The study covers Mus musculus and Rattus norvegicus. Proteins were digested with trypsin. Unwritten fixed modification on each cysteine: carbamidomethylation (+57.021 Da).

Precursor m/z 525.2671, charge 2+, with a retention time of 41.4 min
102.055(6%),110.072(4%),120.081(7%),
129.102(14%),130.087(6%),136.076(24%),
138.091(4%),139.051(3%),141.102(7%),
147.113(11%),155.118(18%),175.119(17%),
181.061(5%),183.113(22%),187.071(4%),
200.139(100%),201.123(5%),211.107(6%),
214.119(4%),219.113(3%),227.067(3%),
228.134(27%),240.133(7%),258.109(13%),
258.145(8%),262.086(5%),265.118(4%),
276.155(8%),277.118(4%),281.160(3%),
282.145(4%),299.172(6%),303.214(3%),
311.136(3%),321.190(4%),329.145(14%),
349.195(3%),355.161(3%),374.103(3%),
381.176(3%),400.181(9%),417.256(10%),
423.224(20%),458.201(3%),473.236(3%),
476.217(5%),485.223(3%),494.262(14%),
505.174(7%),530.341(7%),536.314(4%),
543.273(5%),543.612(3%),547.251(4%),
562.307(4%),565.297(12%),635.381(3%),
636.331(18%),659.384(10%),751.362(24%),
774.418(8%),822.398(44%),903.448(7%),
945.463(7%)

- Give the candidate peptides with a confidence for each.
  NLADAAAFEK, 99%

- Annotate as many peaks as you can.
  E immonium (102.055) | F immonium (120.081) | y1-H2O (129.102) | y1-NH3 (130.087) | y1 (147.113) | internal-AD (187.071) | a2 (200.139) | b2-NH3 (211.107) | internal-AAA (214.119) | internal-AF (219.113) | b2 (228.134) | internal-ADA (258.109) | y2-H2O (258.145) | y2 (276.155) | internal-FE (277.118) | b3-H2O (281.160) | b3-NH3 (282.145) | b3 (299.172) | internal-ADAA (329.145) | y3 (423.224) | y4 (494.262) | y5 (565.297) | y6 (636.331) | y7 (751.362) | y8 (822.398)

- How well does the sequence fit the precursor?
  The calculated m/z equals 525.2667; accordingly, the error equals +0.7 ppm.

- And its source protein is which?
  Adhesion G protein-coupled receptor L1 (Adgrl1, Q80TR1, Mus musculus), residues 1267 to 1276; it is shared, with other genes numbering 1.

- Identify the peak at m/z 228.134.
  m/z 228.134 is labelled b2, which refers to the first 2 residues (NL), charge 1+.

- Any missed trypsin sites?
  None.